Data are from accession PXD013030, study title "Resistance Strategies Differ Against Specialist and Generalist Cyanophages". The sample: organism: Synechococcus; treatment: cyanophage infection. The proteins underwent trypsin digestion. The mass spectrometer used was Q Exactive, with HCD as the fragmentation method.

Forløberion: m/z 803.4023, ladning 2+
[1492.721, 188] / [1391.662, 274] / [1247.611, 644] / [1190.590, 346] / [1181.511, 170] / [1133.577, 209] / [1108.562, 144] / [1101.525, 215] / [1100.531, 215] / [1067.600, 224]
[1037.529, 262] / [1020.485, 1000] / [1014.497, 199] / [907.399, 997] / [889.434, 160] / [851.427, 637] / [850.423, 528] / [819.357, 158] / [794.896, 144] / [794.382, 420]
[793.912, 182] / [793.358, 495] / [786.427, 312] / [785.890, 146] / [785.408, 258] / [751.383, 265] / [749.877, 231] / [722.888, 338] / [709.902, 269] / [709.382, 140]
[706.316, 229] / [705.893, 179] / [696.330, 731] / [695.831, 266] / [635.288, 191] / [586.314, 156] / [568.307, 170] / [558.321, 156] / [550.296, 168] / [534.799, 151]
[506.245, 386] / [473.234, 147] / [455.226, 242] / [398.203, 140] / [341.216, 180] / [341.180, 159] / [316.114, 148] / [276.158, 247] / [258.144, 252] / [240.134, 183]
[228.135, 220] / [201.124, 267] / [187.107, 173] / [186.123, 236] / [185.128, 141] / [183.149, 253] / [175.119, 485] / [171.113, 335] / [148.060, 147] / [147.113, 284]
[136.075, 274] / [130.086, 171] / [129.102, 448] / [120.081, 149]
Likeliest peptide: IGSTGGLLNSAETEEK - 75%; or LGSTGGLLNSAETEEK - 25%
What each peak is (top candidate):
mz,ion
147.113,y1
276.158,y2
506.245,y4
635.288,y5
706.316,y6
793.358,y7
907.399,y8
1020.485,y9
1133.577,y10
1190.590,y11
1247.611,y12
1492.721,y15
171.113,b2
258.144,b3
473.234,b6
586.314,b7
129.102,y1-H2O
130.086,y1-NH3
240.134,b3-H2O
341.180,b4-H2O
398.203,b5-H2O
455.226,b6-H2O
568.307,b7-H2O
558.321,a7
794.896,p-NH3++
228.135,LN internal
341.216,LLN internal